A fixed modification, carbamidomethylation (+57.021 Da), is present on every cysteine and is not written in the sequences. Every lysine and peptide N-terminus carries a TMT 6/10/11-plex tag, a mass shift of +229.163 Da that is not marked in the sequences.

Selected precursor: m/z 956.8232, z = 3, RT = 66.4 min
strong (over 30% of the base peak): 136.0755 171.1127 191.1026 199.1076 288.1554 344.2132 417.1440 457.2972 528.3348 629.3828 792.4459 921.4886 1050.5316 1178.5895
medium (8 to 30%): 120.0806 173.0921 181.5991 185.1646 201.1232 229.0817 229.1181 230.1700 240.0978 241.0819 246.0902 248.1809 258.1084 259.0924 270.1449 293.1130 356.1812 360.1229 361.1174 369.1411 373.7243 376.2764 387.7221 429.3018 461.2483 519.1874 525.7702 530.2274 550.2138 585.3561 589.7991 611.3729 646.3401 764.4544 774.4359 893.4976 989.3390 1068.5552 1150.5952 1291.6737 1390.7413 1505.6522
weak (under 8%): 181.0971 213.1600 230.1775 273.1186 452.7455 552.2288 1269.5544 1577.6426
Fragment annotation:
- y2 +TA, 191.1026
- y3 +P, 288.1554
- b1 +N, 344.2132
- b2 +I, 457.2972
- b3 +A, 528.3348
- b4 +T, 629.3828
- b5 +Y, 792.4459
- b6 +E, 921.4886
- b7 +E, 1050.5316
- b8 +Q, 1178.5895
- b9 +L, 1291.6737
- b10 +V, 1390.7413
- y2-H2O, 173.0921
- y3-H2O, 270.1449
- b4-H2O, 611.3729
- b5-H2O, 774.4359
- a2, 429.3018
- a5, 764.4544
- a6, 893.4976
- a8, 1150.5952
- internal VA, 171.1127
- internal PT-H2O, 181.0971
- internal LV-CO, 185.1646
- internal PT, 199.1076
- internal DI-CO, 201.1232
- internal LV, 213.1600
- internal DI, 229.1181
- internal EQ-H2O, 240.0978
- internal EE-H2O, 241.0819
- internal NM, 246.0902
- internal EQ, 258.1084
- internal EE, 259.0924
- internal GTN, 273.1186
- internal YE, 293.1130
- internal NMD, 361.1174
- internal YEEQ, 550.2138
- imm(F), 120.0806
- imm(Y), 136.0755
- tag ion, 230.1700
Suggested sequence: NIATYEEQLVALFGTNMDIVEPTA, secure
Elemental formula: C125[13C]4H203N28[15N]O42S
Intensity explained: 77%
Cleavages seen: 12 of 23
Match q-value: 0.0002
Source protein: cAMP-dependent protein kinase type II-beta regulatory subunit (Prkar2b, P12369)
Residues: 393-416
Protein's organism: Rattus norvegicus
Measured neutral mass: 2867.448 Da
Stretches of unproven order: A11-E21, T23-A24

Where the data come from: This sample is of Rattus norvegicus origin. Recorded for this sample: material: whole brain. Digestion was done with trypsin. How were the spectra acquired? On Orbitrap Fusion, using HCD.